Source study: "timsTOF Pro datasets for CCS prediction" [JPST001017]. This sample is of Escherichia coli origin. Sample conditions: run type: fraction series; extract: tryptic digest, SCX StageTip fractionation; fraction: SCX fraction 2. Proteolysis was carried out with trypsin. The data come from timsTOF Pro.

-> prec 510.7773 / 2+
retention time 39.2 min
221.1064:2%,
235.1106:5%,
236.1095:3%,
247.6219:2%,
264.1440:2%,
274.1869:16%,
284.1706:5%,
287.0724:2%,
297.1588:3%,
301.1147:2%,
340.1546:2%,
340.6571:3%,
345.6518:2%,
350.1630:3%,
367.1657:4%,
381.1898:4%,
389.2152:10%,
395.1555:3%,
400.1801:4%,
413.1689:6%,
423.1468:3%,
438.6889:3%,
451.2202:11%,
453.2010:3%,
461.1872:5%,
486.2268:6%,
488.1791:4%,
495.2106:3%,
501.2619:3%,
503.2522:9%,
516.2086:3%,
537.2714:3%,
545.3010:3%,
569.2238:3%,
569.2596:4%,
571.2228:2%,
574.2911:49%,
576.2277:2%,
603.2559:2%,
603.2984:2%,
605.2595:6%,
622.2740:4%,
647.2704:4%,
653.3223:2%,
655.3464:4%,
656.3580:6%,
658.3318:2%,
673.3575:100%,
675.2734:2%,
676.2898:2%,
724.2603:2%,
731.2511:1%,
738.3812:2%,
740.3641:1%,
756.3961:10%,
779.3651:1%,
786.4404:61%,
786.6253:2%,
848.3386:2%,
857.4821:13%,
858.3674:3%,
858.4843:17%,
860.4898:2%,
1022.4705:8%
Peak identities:
  274.1869 y2+
  389.2152 y3+
  503.2522 y4+
  574.2911 y5+
  673.3575 y6+
  786.4404 y7+
  857.4821 y8+
  235.1106 b2+
  486.2268 y4-NH3+
  655.3464 y6-H2O+
  301.1147 internal-AND
  400.1801 internal-VAND
Best hit: YAIVANDVR
Confidence in the match: 99%
Mods: none
Elemental formula: C45H73N13O14
Theoretical neutral mass: 1019.5400 Da
Precursor error: +0.1 ppm
Share of listed intensity explained: 60%
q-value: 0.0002
Protein match: DNA protection during starvation protein (dps, P0ABT3)
Organism: Escherichia coli
Residues whose order the peaks leave open: V8-R9